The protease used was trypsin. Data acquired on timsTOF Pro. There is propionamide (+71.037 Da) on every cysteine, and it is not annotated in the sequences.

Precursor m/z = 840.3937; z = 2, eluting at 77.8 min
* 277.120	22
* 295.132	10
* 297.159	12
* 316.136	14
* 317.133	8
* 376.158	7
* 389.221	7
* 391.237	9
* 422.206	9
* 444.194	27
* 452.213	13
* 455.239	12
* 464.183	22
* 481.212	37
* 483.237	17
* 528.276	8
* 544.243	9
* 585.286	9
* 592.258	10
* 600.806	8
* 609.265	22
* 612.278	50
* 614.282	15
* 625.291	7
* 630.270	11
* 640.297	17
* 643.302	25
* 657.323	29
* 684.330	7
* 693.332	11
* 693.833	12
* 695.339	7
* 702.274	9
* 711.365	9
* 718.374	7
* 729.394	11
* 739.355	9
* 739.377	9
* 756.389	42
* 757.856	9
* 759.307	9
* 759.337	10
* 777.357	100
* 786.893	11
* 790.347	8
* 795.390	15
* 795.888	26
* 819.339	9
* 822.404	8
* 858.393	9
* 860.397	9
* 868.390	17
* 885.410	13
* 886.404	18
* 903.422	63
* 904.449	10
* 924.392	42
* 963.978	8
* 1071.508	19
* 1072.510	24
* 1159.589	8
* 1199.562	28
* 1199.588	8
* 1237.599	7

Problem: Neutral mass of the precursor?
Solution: The neutral mass is 1678.773 Da, from (m/z − 1.00728) × 2.

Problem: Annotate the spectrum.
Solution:
mz,ion
295.132,y2+ +EF
481.212,y3+ +W
609.265,y4+ +Q
777.357,y6+ +PA
924.392,y7+ +M[+15.9949]
528.276,b6+
657.323,b7+ +E
756.389,b8+ +V
903.422,b9+ +M[+15.9949]
1071.508,b11+ +PA
1199.562,b12+ +Q
277.120,y2-H2O+
759.337,y6-H2O+
860.397,y7-CH4SO+
640.297,b7-NH3+
739.355,b8-NH3+
885.410,b9-H2O+
886.404,b9-NH3+
444.194,int. M[+15.9949]PAQ
483.237,int. PAQW
612.278,int. PAQWE
1072.510,b11+ M+1

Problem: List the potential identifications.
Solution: IAGTNAEVM[+15.9949]PAQWEF
Posterior probability: 99%
Alternatives: none

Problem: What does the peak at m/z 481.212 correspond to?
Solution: Ion: y3+. m/z: 481.212. Corresponds to the last 3 residues (WEF), charge 1+.

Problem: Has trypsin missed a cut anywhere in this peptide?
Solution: No.

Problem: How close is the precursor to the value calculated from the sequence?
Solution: Theory gives m/z 840.3903; the error is then +4.0 ppm.

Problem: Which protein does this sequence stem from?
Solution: Glutamine synthetase (GLUL, P15104), residues 190 to 204.